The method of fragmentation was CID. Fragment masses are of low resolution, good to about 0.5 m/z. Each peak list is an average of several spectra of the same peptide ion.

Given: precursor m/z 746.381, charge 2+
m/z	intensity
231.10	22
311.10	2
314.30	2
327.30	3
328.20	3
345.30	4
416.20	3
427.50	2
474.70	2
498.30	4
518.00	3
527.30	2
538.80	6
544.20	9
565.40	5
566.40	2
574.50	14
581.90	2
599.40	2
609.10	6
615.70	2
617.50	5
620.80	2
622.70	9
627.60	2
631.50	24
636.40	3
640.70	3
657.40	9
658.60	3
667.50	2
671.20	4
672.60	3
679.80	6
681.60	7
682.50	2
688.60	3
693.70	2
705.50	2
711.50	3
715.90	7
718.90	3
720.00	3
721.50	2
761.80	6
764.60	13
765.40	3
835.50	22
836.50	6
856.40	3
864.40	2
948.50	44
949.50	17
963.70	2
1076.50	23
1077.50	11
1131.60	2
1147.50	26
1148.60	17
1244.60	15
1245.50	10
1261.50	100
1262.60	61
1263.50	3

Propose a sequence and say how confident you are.
  IVAHGSAQALQANPD, probability 0.99

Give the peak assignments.
231.10,y2
345.30,y3
416.20,y4
544.20,y5
657.40,y6
856.40,y8
565.40,b6
636.40,b7
764.60,b8
835.50,b9
948.50,b10
1076.50,b11
1147.50,b12
574.50,b12++
1261.50,b13
328.20,y3-NH3
1244.60,b13-NH3
631.50,b13++ or y13-H2O++
566.40,b6 isotope
658.60,y6 isotope
765.40,b8 isotope
836.50,b9 isotope
949.50,b10 isotope
1077.50,b11 isotope
1148.60,b12 isotope
1245.50,b13-NH3 isotope
1262.60,b13 isotope

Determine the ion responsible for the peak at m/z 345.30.
m/z 345.30 is identified as y3, representing the last 3 residues (NPD), charge 1+.

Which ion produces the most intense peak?
m/z: 1261.50 | Ion: b13 | Description: the first 13 residues (IVAHGSAQALQAN), charge 1+

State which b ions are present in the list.
b6, b7, b8, b9, b10, b11, b12 and b13.

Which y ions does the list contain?
y2, y3, y4, y5, y6 and y8.